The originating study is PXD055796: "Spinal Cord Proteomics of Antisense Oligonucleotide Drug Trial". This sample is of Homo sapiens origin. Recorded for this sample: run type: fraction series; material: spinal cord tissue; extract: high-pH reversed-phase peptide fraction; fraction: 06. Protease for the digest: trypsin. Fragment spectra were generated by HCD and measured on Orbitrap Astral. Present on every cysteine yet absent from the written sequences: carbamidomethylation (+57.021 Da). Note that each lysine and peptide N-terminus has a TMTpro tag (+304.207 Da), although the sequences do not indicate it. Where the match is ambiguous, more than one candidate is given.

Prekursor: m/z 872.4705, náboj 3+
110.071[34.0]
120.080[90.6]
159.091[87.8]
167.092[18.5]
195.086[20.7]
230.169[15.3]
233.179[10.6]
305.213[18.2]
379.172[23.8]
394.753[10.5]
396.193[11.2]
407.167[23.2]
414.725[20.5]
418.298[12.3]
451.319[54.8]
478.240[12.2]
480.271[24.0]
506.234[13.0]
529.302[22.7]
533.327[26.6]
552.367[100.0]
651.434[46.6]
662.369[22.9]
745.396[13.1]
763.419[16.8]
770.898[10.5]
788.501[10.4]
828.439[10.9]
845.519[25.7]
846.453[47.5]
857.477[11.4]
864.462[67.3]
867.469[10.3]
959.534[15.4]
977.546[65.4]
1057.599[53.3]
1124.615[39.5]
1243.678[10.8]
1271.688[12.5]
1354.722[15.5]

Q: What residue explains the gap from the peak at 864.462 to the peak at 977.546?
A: Observed 113.084, residue mass 113.084, matched to leucine or isoleucine (L/I).

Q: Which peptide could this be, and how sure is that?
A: LDETTLFFTWPDGHVTK - near certain, 99%

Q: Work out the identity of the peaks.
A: immonium H 110.071; immonium F 120.080; immonium W 159.091; GH-CO internal 167.092; GH internal 195.086; tag ion 305.213; y4++ 394.753; FFT internal 396.193; PDGH internal 407.167; b1 418.298; y1 451.319; PDGHV internal 506.234; y7++ 529.302; b2 533.327; y2 552.367; y3 651.434; b3 662.369; b4-H2O 745.396; b4 763.419; y4 788.501; y5 845.519; b5-H2O 846.453; b5 864.462; y12-H2O++ 867.469; b6-H2O 959.534; b6 977.546; y7 1057.599; b7 1124.615; y8 1243.678; b8 1271.688; b9-H2O 1354.722